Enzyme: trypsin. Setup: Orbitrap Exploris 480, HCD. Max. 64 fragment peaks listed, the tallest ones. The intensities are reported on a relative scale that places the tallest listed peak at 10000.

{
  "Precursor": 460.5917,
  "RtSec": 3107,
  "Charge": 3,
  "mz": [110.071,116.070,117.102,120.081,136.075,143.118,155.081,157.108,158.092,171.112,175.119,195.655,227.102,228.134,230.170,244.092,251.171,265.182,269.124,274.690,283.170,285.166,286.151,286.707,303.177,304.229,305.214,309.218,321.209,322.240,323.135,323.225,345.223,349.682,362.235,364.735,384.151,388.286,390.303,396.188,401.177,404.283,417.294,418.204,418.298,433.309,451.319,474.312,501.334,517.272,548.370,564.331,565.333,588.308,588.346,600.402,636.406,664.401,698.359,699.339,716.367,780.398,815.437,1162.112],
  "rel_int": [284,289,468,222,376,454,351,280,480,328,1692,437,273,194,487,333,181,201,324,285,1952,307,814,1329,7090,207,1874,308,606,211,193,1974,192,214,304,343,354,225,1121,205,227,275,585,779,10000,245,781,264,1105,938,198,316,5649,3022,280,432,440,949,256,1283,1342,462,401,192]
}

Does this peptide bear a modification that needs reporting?
Yes, the peptide carries a TMTpro tag on the N-terminus, oxidation on M2 and deamidation on N7.

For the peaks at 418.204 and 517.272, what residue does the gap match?
The gap amounts to 99.068; the matching residue is valine (V) at residue mass 99.068.

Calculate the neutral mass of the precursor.
Result 1378.753 Da; calc: (m/z − 1.00728) × 3.

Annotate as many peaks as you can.
y1 at 175.12; y2 at 303.18; y3 at 418.20; y4 at 517.27; y5 at 588.31; y6 at 716.37; y7 at 815.44; b1 at 418.30; b2 at 565.33; b3 at 664.40; y1-H2O at 157.11; y1-NH3 at 158.09; y2-H2O at 285.17; y2-NH3 at 286.15; y3-NH3 at 401.18; y6-NH3 at 699.34; b2-CH4SO at 501.33; b3-CH4SO at 600.40; a1 at 390.30; a3 at 636.41; int(AV-CO) at 143.12; int(AV) at 171.11; int(VQ) at 228.13; int(N(+0.98)Q) at 244.09; intact tag at 305.21

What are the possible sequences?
{"(+304.21)-LM(+15.99)VQAVN(+0.98)QR": 0.99}